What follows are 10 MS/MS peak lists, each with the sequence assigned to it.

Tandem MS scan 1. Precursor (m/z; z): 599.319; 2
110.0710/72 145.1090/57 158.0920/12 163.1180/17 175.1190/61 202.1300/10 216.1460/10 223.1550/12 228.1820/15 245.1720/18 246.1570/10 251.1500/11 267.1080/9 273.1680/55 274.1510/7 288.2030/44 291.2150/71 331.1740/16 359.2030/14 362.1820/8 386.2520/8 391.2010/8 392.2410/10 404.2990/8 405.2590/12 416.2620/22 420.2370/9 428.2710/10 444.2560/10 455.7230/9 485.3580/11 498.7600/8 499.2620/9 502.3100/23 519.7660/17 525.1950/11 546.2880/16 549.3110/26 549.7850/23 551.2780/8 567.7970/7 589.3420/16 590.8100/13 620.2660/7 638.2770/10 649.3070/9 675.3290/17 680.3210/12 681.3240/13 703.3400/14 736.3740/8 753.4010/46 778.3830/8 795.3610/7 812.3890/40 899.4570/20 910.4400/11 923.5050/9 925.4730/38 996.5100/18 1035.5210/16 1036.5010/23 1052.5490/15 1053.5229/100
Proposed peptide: [+144.1021]-QIHEEEIR
Estimated confidence: 99%
Mods: an iTRAQ 4-plex tag on the N-terminus | Calculated mass: 1196.6271 Da | Explained intensity: 39%
Fragment annotation: imm(H) at 110.0710 | whole tag at 145.1090 | y1-17 at 158.0920 | y1 at 175.1190 | a1 at 245.1720 | b1 at 273.1680 | y2 at 288.2030 | b2 at 386.2520 | b5^2 at 391.2010 | b6^2 at 455.7230 | int. HEEE at 525.1950 | y4 at 546.2880 | precursor-17^2 at 590.8100 | y5 at 675.3290 | y6-17 at 795.3610 | y6 at 812.3890 | b6 at 910.4400 | y7 at 925.4730

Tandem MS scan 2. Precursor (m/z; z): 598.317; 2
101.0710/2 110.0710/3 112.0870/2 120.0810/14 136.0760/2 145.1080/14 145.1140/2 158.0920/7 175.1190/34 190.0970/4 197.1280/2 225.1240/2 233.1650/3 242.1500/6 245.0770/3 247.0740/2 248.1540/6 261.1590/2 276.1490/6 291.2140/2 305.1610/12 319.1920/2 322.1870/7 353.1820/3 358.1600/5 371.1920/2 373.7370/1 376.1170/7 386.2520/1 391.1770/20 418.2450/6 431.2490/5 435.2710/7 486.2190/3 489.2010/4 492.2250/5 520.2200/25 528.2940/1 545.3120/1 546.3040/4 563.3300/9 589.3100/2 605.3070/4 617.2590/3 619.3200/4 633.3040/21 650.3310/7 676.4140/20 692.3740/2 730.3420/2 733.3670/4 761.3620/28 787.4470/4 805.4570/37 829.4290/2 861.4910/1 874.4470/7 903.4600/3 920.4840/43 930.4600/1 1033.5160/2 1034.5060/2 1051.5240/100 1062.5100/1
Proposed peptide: [+144.1021]-MDELQLFR
Estimated confidence: 99%
Mods: an iTRAQ 4-plex tag on the N-terminus | Calculated mass: 1194.6189 Da | Explained intensity: 69%
Fragment annotation: imm(Q) at 101.0710 | imm(R-17) at 112.0870 | imm(F) at 120.0810 | whole tag at 145.1080 | y1-17 at 158.0920 | y1 at 175.1190 | int. LF-28 at 233.1650 | int. LQ at 242.1500 | int. DE at 245.0770 | a1 at 248.1540 | int. LF at 261.1590 | b1 at 276.1490 | y2-17 at 305.1610 | y2 at 322.1870 | int. ELQ-18 at 353.1820 | int. DEL at 358.1600 | int. ELQ at 371.1920 | b2 at 391.1770 | y3-17 at 418.2450 | y3 at 435.2710 | int. DELQ at 486.2190 | a3 at 492.2250 | b3 at 520.2200 | y4-17 at 546.3040 | y4 at 563.3300 | precursor-18^2 at 589.3100 | a4 at 605.3070 | b4 at 633.3040 | y5 at 676.4140 | a5 at 733.3670 | b5 at 761.3620 | y6-18 at 787.4470 | y6 at 805.4570 | b6 at 874.4470 | y7-17 at 903.4600 | y7 at 920.4840

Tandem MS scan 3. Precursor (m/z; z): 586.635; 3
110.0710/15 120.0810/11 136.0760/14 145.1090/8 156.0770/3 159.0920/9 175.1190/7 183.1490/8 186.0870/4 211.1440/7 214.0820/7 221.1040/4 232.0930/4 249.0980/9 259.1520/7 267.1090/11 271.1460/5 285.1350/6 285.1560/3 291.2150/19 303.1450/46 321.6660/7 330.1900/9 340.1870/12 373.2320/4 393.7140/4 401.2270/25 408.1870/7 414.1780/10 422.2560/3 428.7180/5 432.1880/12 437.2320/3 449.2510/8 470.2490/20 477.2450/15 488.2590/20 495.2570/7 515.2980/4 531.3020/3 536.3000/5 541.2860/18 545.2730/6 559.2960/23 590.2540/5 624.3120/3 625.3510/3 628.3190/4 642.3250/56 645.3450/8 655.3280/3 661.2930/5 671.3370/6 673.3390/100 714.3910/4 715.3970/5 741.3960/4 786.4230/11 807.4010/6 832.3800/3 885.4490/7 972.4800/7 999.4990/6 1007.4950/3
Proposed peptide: [+144.1021]-NAASANISGSVPLEHF
Estimated confidence: 99%
Mods: an iTRAQ 4-plex tag on the N-terminus | Calculated mass: 1756.8866 Da | Explained intensity: 78%
Fragment annotation: imm(H) at 110.0710 | imm(F) at 120.0810 | whole tag at 145.1090 | int. PL-28 at 183.1490 | int. AN at 186.0870 | int. PL at 211.1440 | int. SGS-18 at 214.0820 | int. SGS at 232.0930 | int. EH-18 at 249.0980 | b1 at 259.1520 | int. EH at 267.1090 | y2-18 at 285.1350 | y2 at 303.1450 | y5^2 at 321.6660 | b2 at 330.1900 | int. PLE at 340.1870 | a3 at 373.2320 | b3 at 401.2270 | y3-18 at 414.1780 | y3 at 432.1880 | b4-18 at 470.2490 | int. PLEH at 477.2450 | b4 at 488.2590 | a5 at 531.3020 | b5-18 at 541.2860 | y4 at 545.2730 | b5 at 559.2960 | y5-18 at 624.3120 | y5 at 642.3250 | a6 at 645.3450 | b6-18 at 655.3280 | b6 at 673.3390 | y6 at 741.3960 | b7 at 786.4230 | y8 at 885.4490 | y9 at 972.4800 | b10-18 at 999.4990

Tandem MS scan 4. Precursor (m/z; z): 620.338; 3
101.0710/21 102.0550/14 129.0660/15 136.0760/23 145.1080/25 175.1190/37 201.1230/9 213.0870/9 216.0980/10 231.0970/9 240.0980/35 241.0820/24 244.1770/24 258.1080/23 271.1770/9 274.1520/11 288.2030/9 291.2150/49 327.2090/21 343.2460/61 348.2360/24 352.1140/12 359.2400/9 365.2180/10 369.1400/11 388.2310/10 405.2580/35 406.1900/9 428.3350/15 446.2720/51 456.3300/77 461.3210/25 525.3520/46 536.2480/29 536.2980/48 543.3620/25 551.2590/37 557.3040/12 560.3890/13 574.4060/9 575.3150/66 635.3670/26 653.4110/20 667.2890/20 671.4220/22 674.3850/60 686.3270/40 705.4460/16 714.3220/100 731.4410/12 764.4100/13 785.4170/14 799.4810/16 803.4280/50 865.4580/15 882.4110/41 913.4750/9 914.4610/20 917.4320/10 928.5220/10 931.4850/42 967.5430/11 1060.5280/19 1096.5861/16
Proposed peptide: [+144.1021]-VVLSQQEQEVESALR
Estimated confidence: 99%
Mods: an iTRAQ 4-plex tag on the N-terminus | Calculated mass: 1857.9918 Da | Explained intensity: 53%
Fragment annotation: imm(Q) at 101.0710 | imm(E) at 102.0550 | whole tag at 145.1080 | y1 at 175.1190 | int. LS at 201.1230 | int. SQ at 216.0980 | int. QE-18 at 240.0980 | b1 at 244.1770 | int. QE at 258.1080 | y2-17 at 271.1770 | y2 at 288.2030 | b2 at 343.2460 | y3 at 359.2400 | a3 at 428.3350 | y4 at 446.2720 | b3 at 456.3300 | b4-18 at 525.3520 | b4 at 543.3620 | y5-18 at 557.3040 | y5 at 575.3150 | b5-18 at 653.4110 | b5 at 671.4220 | y6 at 674.3850 | y7-18 at 785.4170 | b6 at 799.4810 | y7 at 803.4280 | y8-18 at 913.4750 | y8-17 at 914.4610 | b7 at 928.5220 | y8 at 931.4850 | y9 at 1060.5280

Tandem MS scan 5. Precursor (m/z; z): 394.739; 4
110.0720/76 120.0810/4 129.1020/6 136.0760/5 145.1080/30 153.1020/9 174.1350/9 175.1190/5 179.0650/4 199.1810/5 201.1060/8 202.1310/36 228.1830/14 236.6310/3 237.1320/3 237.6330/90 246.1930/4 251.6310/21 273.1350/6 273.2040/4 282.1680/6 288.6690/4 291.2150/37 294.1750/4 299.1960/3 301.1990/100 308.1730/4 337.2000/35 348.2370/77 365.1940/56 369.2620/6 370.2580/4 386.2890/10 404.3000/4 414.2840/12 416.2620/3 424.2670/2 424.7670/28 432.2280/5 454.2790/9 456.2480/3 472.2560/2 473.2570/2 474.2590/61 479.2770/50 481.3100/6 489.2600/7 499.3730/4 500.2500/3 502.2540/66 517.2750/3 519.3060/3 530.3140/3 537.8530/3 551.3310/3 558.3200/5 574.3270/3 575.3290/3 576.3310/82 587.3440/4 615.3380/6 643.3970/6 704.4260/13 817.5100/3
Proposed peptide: [+144.1021]-GYHLLK[+144.1021]PMGK[+144.1021]
Estimated confidence: 99%
Mods: an iTRAQ 4-plex tag on the N-terminus, an iTRAQ 4-plex tag on K6 and an iTRAQ 4-plex tag on K10 | Calculated mass: 1574.9332 Da | Explained intensity: 66%
Fragment annotation: imm(H) at 110.0720 | imm(Y) at 136.0760 | whole tag at 145.1080 | a1 at 174.1350 | b1 at 202.1310 | b3^2 at 251.6310 | y1-18 at 273.2040 | y4^2 at 288.6690 | y1 at 291.2150 | b4^2 at 308.1730 | a2 at 337.2000 | y2 at 348.2370 | b2 at 365.1940 | int. K[+144.1021]P at 370.2580 | int. LK[+144.1021] at 386.2890 | y5^2 at 424.7670 | a3 at 474.2590 | y3 at 479.2770 | y6^2 at 481.3100 | int. LLK[+144.1021] at 499.3730 | b3 at 502.2540 | y7^2 at 537.8530 | y4-18 at 558.3200 | y4 at 576.3310 | a4 at 587.3440 | b4 at 615.3380

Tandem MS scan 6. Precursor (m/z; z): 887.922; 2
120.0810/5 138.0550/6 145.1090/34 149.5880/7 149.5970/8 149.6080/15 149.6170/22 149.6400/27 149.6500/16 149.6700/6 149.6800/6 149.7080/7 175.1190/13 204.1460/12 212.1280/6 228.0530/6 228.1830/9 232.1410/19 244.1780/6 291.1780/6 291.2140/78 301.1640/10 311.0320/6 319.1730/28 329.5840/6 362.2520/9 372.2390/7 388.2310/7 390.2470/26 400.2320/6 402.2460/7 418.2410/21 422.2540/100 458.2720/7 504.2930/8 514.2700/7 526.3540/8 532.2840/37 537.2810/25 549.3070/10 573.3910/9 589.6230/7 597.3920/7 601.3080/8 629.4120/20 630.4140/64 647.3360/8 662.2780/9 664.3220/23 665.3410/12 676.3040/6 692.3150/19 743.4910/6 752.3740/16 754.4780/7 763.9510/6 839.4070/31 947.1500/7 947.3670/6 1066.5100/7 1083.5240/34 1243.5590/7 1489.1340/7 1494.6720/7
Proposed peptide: [+144.1021]-SSVNC[+57.0215]PFSSQDMK[+144.1021]
Estimated confidence: 99%
Mods: an iTRAQ 4-plex tag on the N-terminus, carbamidomethylation on C5 and an iTRAQ 4-plex tag on K13 | Calculated mass: 1773.8269 Da | Explained intensity: 59%
Fragment annotation: imm(F) at 120.0810 | whole tag at 145.1090 | a1 at 204.1460 | b1 at 232.1410 | a2 at 291.1780 | y1 at 291.2140 | b2-18 at 301.1640 | b2 at 319.1730 | a3 at 390.2470 | b3-18 at 400.2320 | b3 at 418.2410 | y2 at 422.2540 | a4 at 504.2930 | b4-18 at 514.2700 | b4 at 532.2840 | y3 at 537.2810 | y4-18 at 647.3360 | int. PFSSQD at 662.2780 | a5 at 664.3220 | y4 at 665.3410 | b5 at 692.3150 | y5 at 752.3740 | y6 at 839.4070 | y8 at 1083.5240 | y9 at 1243.5590

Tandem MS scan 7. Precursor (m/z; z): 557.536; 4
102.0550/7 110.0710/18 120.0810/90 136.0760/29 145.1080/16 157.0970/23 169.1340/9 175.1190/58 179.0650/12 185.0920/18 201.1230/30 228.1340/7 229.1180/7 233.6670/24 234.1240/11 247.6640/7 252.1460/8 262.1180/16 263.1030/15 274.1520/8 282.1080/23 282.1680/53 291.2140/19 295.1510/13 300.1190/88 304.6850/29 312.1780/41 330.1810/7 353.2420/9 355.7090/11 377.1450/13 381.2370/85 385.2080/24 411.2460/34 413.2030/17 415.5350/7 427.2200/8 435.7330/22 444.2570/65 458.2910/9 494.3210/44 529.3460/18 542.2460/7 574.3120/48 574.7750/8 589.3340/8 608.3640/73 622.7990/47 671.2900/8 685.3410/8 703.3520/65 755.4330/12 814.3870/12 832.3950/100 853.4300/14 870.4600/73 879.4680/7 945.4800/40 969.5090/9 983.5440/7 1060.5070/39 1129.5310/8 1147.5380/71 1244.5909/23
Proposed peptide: [+144.1021]-HVINFDLPSDIEEYVHR
Estimated confidence: 99%
Mods: an iTRAQ 4-plex tag on the N-terminus | Calculated mass: 2226.1191 Da | Explained intensity: 86%
Fragment annotation: imm(E) at 102.0550 | imm(H) at 110.0710 | imm(F) at 120.0810 | imm(Y) at 136.0760 | whole tag at 145.1080 | int. PS-28 at 157.0970 | y1 at 175.1190 | int. PS at 185.0920 | int. DL-28 at 201.1230 | int. IN at 228.1340 | int. DL at 229.1180 | int. NF-28 at 234.1240 | b3^2 at 247.6640 | int. NF at 262.1180 | int. FD at 263.1030 | int. PSD-18 at 282.1080 | b1 at 282.1680 | y2-17 at 295.1510 | int. PSD at 300.1190 | b4^2 at 304.6850 | y2 at 312.1780 | a2 at 353.2420 | int. NFD at 377.1450 | b2 at 381.2370 | y3 at 411.2460 | int. DLPS at 413.2030 | y10^3 at 415.5350 | b6-17^2 at 427.2200 | b6^2 at 435.7330 | b3 at 494.3210 | int. PSDIE at 542.2460 | y4 at 574.3120 | b4 at 608.3640 | y10^2 at 622.7990 | int. PSDIEE at 671.2900 | y5-18 at 685.3410 | y5 at 703.3520 | b5 at 755.4330 | y6-18 at 814.3870 | y6 at 832.3950 | b6-17 at 853.4300 | b6 at 870.4600 | y7 at 945.4800 | b7 at 983.5440 | y8 at 1060.5070 | y9-18 at 1129.5310 | y9 at 1147.5380 | y10 at 1244.5909

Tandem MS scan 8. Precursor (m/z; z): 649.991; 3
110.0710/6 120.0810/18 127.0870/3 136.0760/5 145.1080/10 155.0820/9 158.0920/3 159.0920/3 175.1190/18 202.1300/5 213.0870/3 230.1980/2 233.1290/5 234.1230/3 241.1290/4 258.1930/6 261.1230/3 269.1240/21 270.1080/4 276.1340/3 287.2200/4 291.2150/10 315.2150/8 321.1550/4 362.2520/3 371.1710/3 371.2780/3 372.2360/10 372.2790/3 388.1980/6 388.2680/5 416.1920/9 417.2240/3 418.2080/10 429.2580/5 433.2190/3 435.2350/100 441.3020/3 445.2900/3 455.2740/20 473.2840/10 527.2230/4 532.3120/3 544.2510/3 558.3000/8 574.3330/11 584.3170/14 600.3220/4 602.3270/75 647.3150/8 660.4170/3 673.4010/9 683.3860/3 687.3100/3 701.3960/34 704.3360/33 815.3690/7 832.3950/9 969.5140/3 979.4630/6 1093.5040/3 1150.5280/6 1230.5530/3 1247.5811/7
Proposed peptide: [+144.1021]-GLGTEVPGNFQGPDPYR
Estimated confidence: 99%
Mods: an iTRAQ 4-plex tag on the N-terminus | Calculated mass: 1946.9608 Da | Explained intensity: 86%
Fragment annotation: imm(F) at 120.0810 | int. PG-28 at 127.0870 | imm(Y) at 136.0760 | whole tag at 145.1080 | int. PG at 155.0820 | y1-17 at 158.0920 | y1 at 175.1190 | b1 at 202.1300 | int. PD at 213.0870 | int. PY-28 at 233.1290 | int. PY at 261.1230 | int. PGN at 269.1240 | int. GPD at 270.1080 | int. FQ at 276.1340 | a2 at 287.2200 | b2 at 315.2150 | y2-17 at 321.1550 | b3 at 372.2360 | int. PGNF at 416.1920 | y3-18 at 417.2240 | y3-17 at 418.2080 | y3 at 435.2350 | a4 at 445.2900 | b4-18 at 455.2740 | b4 at 473.2840 | int. PGNFQ at 544.2510 | a5 at 574.3330 | b5-18 at 584.3170 | b5 at 602.3270 | y5 at 647.3150 | a6 at 673.4010 | b6-18 at 683.3860 | y6-17 at 687.3100 | b6 at 701.3960 | y6 at 704.3360 | y7-17 at 815.3690 | y7 at 832.3950 | b9 at 969.5140 | y8 at 979.4630 | y9 at 1093.5040 | y10 at 1150.5280 | y11-17 at 1230.5530 | y11 at 1247.5811

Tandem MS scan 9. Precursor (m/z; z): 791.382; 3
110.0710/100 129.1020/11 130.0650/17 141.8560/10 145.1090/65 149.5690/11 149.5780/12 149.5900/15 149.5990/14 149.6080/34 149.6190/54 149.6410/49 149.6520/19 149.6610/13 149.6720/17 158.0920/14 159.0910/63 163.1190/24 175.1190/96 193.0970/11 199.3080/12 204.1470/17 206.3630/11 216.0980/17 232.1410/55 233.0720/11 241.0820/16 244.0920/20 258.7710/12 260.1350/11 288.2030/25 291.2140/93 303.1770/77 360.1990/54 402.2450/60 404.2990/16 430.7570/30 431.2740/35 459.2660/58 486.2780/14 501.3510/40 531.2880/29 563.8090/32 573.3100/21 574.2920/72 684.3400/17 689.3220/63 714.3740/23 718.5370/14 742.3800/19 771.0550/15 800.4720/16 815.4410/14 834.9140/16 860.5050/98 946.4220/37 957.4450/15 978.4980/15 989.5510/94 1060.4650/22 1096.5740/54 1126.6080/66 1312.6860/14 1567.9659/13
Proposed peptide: [+144.1021]-SAGVDDQENWHEGK[+144.1021]ENIR
Estimated confidence: 90%
Mods: an iTRAQ 4-plex tag on the N-terminus and an iTRAQ 4-plex tag on K14 | Calculated mass: 2371.1396 Da | Explained intensity: 64%
Fragment annotation: imm(H) at 110.0710 | whole tag at 145.1090 | y1-17 at 158.0920 | imm(W) at 159.0910 | y1 at 175.1190 | a1 at 204.1470 | int. DQ-28 at 216.0980 | b1 at 232.1410 | int. DQ at 244.0920 | y2 at 288.2030 | b2 at 303.1770 | b3 at 360.1990 | y3 at 402.2450 | y6^2 at 430.7570 | a4 at 431.2740 | b4 at 459.2660 | y4 at 531.2880 | y8^2 at 563.8090 | int. GK[+144.1021]EN at 573.3100 | b5 at 574.2920 | b6 at 689.3220 | y6 at 860.5050 | b8 at 946.4220 | y14^2 at 957.4450 | y7 at 989.5510 | b9 at 1060.4650 | y8 at 1126.6080 | y9 at 1312.6860

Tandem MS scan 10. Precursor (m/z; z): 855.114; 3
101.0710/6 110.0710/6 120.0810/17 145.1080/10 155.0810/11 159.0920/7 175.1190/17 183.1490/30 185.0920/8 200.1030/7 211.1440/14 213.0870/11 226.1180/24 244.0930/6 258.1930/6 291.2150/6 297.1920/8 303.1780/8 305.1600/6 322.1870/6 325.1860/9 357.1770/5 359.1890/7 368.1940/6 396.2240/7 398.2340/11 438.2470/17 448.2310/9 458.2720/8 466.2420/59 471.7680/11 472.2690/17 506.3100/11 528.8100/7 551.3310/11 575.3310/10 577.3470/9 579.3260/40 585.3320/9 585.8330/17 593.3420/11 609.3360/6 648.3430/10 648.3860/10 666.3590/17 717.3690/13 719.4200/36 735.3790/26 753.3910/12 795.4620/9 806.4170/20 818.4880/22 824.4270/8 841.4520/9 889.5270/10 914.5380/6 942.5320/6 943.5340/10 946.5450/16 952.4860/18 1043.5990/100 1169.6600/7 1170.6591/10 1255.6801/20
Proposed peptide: [+144.1021]-ASYISSAQLDQPDPGAVAAAAIFR
Estimated confidence: 99%
Mods: an iTRAQ 4-plex tag on the N-terminus | Calculated mass: 2562.3200 Da | Explained intensity: 68%
Fragment annotation: imm(Q) at 101.0710 | imm(F) at 120.0810 | whole tag at 145.1080 | int. PG at 155.0810 | y1 at 175.1190 | int. PD-28 at 185.0920 | int. AQ at 200.1030 | int. PD at 213.0870 | int. QP at 226.1180 | int. DQ at 244.0930 | b2 at 303.1780 | y2-17 at 305.1600 | y2 at 322.1870 | int. PGAV at 325.1860 | int. QLD at 357.1770 | int. PGAVA at 396.2240 | a3 at 438.2470 | b3-18 at 448.2310 | b3 at 466.2420 | y4 at 506.3100 | a4 at 551.3310 | y5 at 577.3470 | b4 at 579.3260 | b5-18 at 648.3430 | y6 at 648.3860 | b5 at 666.3590 | y7 at 719.4200 | b6-18 at 735.3790 | b6 at 753.3910 | y8 at 818.4880 | b7 at 824.4270 | y9 at 889.5270 | y10 at 946.5450 | b8 at 952.4860 | y11 at 1043.5990 | y13 at 1255.6801

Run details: In terms of species, the sample is from Mus musculus. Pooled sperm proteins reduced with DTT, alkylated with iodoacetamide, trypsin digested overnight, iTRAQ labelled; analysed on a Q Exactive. Sample conditions: material: sperm; itraq mix: Cmtm4 knockout and wild type. Proteins were digested with trypsin. Acquired on Q Exactive.